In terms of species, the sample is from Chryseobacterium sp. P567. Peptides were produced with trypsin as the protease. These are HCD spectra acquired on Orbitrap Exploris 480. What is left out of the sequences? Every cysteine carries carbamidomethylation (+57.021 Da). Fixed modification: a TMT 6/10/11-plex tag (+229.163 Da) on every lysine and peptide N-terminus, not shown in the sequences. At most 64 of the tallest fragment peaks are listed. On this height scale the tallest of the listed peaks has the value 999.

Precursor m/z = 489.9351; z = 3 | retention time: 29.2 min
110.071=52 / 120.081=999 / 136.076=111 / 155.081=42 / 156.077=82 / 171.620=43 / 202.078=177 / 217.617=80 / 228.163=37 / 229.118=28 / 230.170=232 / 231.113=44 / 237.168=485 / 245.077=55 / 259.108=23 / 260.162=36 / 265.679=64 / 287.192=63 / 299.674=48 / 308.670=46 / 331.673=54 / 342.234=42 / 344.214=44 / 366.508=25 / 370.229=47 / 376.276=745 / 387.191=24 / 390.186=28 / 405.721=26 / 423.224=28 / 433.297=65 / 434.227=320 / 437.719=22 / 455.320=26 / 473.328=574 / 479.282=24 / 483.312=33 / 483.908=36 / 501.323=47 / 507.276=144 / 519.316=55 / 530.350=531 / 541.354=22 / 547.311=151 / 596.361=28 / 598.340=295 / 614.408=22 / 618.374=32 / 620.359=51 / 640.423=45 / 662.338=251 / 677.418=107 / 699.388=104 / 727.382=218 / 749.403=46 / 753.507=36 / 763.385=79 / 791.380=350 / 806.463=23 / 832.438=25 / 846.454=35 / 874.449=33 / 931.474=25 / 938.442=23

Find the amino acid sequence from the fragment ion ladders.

In neutral form, the 3+ precursor at m/z 489.9351 has a mass of 1466.783 Da.

Take water plus a proton (19.018) as the start and read the y series from the C-terminus:
y1 376.276: +357.258 = K(+229.16)
y2 473.328: +97.052 = P
y3 530.350: +57.022 = G
y4 677.418: +147.068 = F
y5 806.463: +129.045 = E
From the end of the y ladder to the whole peptide (MH+): 661.33 = a gap of unknown composition

b ladder, starting at 1.007 for a proton, read from the N-terminus:
b1 287.192: +286.185 = G with the terminal +229.16
b2 434.227: +147.035 = M(+15.99)
b3 547.311: +113.084 = L/I
b4 662.338: +115.027 = D
b5 791.380: +129.042 = E
b6 938.442: +147.062 = F
Delta (MH+ - H2O - last b): 511.34 = a gap of unknown composition

This spectrum was matched to GM[+15.9949]LDEFGPK, which has a computed mass of 1466.784 Da. Telling L from I takes more than these masses.

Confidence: 99%
Peak annotations: [(120.081, "immonium F"), (376.276, "y1+"), (473.328, "y2+"), (530.350, "y3+"), (237.168, "y2++"), (791.380, "b5+"), (434.227, "b2+"), (598.340, "b4-CH4SO+"), (662.338, "b4+"), (230.170, "intact tag"), (727.382, "b5-CH4SO+"), (547.311, "b3+"), (677.418, "y4+"), (763.385, "a5+"), (265.679, "y3++"), (287.192, "b1+"), (245.077, "internal DE"), (519.316, "a3+"), (370.229, "b2-CH4SO+"), (155.081, "internal GP"), (874.449, "b6-CH4SO+"), (483.312, "b3-CH4SO+"), (229.118, "internal LD"), (455.320, "y2-H2O+"), (931.474, "b7-CH4SO+"), (806.463, "y5+"), (938.442, "b6+")]